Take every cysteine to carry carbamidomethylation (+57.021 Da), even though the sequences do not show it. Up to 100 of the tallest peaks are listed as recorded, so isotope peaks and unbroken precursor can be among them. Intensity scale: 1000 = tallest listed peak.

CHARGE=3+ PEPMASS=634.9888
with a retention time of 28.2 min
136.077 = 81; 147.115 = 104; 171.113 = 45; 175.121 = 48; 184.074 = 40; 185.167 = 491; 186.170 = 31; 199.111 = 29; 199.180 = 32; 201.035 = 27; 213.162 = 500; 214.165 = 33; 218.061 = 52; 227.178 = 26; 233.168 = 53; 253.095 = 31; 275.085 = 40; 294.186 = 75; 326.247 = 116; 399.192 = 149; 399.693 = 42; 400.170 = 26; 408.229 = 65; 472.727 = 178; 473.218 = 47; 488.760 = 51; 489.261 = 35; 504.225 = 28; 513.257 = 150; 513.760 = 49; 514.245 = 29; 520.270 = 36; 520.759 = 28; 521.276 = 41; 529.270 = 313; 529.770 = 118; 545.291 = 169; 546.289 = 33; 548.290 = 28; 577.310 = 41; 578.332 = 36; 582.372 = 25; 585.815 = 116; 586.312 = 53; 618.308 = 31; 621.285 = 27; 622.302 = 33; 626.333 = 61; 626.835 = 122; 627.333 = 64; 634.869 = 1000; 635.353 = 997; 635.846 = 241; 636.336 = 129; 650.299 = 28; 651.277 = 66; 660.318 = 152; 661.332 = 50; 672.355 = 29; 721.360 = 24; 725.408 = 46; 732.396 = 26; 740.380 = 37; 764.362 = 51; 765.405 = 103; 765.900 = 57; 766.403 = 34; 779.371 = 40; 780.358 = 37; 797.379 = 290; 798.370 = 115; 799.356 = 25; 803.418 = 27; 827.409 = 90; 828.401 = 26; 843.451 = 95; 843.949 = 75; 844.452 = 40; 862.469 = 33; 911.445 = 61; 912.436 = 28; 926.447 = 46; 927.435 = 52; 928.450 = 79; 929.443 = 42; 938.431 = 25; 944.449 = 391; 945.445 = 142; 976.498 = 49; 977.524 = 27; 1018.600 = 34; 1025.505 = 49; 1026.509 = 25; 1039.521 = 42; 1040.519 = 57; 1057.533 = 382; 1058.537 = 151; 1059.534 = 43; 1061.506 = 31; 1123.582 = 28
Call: GCGVWQRPVIDNPNYK (highly likely, 85%)
Mods: only the fixed ones
Precursor mass error: +12.6 ppm
Explained intensity: 9%
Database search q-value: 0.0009
Taxon: Homo sapiens
Labelled peaks: 147.115 is y_1; 521.276 is y_4; 672.355 is y_11^2+; 765.405 is y_12^2+; 843.451 is y_14^2+; 218.061 is b_2; 275.085 is b_3; 1040.519 is b_9; 520.759 is b_9^2+; 577.310 is b_10^2+; 740.380 is b_13^2+; 136.077 is immonium Y; 765.900 is y_12^2+ isotope; 766.403 is y_12^2+ 2nd isotope; 843.949 is y_14^2+ isotope; 844.452 is y_14^2+ 2nd isotope

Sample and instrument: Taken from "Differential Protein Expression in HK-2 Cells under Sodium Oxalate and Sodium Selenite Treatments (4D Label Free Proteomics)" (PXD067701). The sample material stems from Homo sapiens. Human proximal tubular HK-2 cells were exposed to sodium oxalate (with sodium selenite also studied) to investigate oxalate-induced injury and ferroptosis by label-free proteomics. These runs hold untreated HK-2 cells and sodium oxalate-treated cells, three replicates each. The sample: strain: HK-2; material: cells; treatment: sodium oxalate. The protease used was trypsin. Run on Q Exactive, fragmented with HCD.